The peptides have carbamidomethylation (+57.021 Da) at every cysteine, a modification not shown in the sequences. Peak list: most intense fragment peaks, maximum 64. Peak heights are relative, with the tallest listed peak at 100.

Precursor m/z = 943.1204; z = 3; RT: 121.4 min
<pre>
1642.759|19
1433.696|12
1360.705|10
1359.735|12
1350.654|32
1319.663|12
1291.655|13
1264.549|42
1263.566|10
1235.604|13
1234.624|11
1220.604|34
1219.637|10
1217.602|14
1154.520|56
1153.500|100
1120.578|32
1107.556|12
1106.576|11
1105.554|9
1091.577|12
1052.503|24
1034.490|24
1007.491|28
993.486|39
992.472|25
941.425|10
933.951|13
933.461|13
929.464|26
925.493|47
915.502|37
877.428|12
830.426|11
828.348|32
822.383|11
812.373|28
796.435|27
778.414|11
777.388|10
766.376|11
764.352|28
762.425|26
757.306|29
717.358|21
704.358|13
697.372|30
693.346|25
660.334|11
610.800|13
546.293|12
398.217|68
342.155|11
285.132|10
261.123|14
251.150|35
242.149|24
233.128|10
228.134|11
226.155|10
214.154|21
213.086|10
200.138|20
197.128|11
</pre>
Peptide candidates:
1. SPSPTVHASSTPAVNIQPDIAGGWDWH (confidence 90%)
Formula: C126H183N35O40
Precursor mass error: +1.1 ppm
Explained intensity: 31%
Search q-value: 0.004
Species: Mus musculus
Observed mass: 2826.339 Da
Peptide ends: one end was not made by the enzyme
Peak labels:
- internal IAG, 242.149
- y2, 342.155
- b13^2, 610.800
- b14^2, 660.334
- b15^2, 717.358
- y6, 757.306
- b8, 777.388
- y7, 828.348
- b10-H2O, 933.461
- y8, 941.425
- b11-H2O, 1034.490
- b11, 1052.503
- y10, 1153.500
- b13, 1220.604
- y11-H2O, 1263.566
- y11-NH3, 1264.549
- b14, 1319.663
- b15, 1433.696

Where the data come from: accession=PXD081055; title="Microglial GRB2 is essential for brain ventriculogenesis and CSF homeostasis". Source species: Mus musculus. The sample: material: whole brain; genotype: wild type (Grb2 fl/fl control). Peptides were produced with trypsin as the protease. Instrument: Q Exactive Plus; fragmentation: HCD.